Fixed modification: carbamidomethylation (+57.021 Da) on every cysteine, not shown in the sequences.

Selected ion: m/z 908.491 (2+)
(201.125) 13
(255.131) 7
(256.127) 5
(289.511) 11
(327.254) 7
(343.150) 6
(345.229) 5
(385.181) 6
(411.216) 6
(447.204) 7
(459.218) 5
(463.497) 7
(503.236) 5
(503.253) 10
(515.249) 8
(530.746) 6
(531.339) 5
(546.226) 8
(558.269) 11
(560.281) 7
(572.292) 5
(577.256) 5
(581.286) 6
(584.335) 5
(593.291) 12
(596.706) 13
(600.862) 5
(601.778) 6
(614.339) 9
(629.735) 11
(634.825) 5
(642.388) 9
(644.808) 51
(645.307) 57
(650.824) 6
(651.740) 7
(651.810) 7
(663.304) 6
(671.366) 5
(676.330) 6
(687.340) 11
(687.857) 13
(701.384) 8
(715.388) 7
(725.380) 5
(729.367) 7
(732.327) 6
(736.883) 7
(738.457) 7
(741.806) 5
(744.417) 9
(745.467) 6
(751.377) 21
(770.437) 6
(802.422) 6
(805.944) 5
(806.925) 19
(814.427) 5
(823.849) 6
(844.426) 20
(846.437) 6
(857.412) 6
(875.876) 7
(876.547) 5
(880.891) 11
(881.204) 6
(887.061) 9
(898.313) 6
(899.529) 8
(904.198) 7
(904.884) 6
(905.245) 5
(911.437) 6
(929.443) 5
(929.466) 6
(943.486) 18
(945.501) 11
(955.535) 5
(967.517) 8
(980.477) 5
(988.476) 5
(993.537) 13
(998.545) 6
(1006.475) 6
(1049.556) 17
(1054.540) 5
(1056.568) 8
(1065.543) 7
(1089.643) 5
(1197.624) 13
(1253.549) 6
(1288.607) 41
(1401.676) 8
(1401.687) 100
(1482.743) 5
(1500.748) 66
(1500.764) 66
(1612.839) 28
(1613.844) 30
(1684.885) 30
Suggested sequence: DIMDAGKLVTDELVIAL (0.99)
Monoisotopic mass: 1814.9700 Da
Bond coverage: 8 of 16
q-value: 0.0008
Precursor neutral mass: 1814.967 Da
Cleavage: one end was not made by the enzyme
Residues whose order the peaks leave open: D1-A5, G6-L8, T10-E12
Assignments: 201.13 (a2) | 546.23 (b5) | 644.81 (b12++) | 645.31 (b12++ isotope) | 844.43 (b8) | 943.49 (b9) | 1288.61 (b12) | 1401.69 (b13) | 1482.74 (b14-H2O) | 1500.76 (b14) | 1613.84 (b15) | 1684.89 (b16)

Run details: Organisms in this study: Saccharomyces cerevisiae and Escherichia coli str. K-12 substr. W3110. Recorded for this sample: extract: newly synthesised protein eluate (amino acid-blocked streptavidin beads). Proteolysis: trypsin. Source instrument: Bruker Daltonics timsTOF series.